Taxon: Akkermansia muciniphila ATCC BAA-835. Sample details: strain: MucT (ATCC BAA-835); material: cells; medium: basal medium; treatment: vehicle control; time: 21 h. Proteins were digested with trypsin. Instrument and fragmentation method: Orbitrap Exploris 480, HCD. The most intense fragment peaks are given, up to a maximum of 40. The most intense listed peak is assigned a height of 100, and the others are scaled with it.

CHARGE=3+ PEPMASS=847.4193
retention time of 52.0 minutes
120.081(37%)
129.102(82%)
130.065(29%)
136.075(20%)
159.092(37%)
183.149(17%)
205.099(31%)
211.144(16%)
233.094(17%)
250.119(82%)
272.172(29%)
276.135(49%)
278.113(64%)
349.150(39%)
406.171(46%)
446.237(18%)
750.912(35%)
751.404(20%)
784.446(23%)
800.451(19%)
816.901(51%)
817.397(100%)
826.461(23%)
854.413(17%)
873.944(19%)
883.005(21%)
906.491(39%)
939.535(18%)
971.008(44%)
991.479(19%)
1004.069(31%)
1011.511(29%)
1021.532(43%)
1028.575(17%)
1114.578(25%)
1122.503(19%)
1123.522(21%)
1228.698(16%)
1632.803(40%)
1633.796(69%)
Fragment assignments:
250.119  y2
854.413  y7
991.479  y8
1122.503  y9
1633.796  y14
817.397  y14^2+
873.944  y15^2+
1011.511  y18^2+
278.113  b2
349.150  b3
406.171  b4
129.102  y1-H2O
233.094  y2-NH3
183.149  internal IP-CO
205.099  internal GF
211.144  internal IP
276.135  internal GFA
120.081  imm. F
136.075  imm. Y
ID: NYAGIGFAIPSN(+0.98)LVMHSFEQICK (confidence 0.70) or NYAGIGFAIPSNLVMHSFEQICK picked at isotope +1 (confidence 0.05)
Precursor neutral mass: 2539.236 Da